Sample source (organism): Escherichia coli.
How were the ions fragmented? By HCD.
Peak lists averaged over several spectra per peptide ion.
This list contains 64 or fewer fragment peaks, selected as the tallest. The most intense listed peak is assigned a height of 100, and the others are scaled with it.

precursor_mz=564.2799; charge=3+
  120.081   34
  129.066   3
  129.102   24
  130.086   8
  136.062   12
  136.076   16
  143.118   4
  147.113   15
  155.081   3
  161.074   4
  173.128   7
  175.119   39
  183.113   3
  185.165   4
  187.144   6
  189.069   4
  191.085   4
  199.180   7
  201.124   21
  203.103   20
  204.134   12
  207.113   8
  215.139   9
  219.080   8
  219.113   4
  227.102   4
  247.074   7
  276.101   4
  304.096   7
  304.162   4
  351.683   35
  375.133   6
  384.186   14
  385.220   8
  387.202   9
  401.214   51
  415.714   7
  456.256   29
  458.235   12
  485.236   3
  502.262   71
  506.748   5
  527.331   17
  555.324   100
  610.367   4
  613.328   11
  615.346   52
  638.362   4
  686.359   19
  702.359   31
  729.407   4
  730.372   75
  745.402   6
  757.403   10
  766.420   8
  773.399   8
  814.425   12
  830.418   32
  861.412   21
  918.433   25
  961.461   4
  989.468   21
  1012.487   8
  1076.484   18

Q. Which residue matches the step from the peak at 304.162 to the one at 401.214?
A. The gap is 97.052, which matches proline (P), residue mass 97.053.

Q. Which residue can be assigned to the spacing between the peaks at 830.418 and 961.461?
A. Subtraction gives 131.043, which matches the residue mass of methionine (M) (131.040).

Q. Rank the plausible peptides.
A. RVEAVM(ox)AGMDITPER
Confidence: very high

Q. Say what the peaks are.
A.
120.081	b2-NH3++
129.066	AG internal
161.074	GM-CO internal
175.119	y1
187.144	IT-CO internal
189.069	GM internal
191.085	M(ox)A-CO internal
215.139	IT internal
219.080	M(ox)A internal
227.102	PE internal
247.074	MD internal
276.101	M(ox)AG internal
304.096	GMD internal
304.162	y2
351.683	b6++
375.133	AGMD internal
384.186	y3-NH3
385.220	b3
387.202	b7++
401.214	y3
415.714	b8++
456.256	b4
485.236	y4-NH3
502.262	y4
527.331	a5
555.324	b5
615.346	y5
638.362	b6-CH4SO
702.359	b6
730.372	y6
745.402	a7
766.420	b8-CH4SO
773.399	b7
830.418	b8
861.412	y7
918.433	y8
961.461	b9
989.468	y9
1012.487	b10-CH4SO
1076.484	b10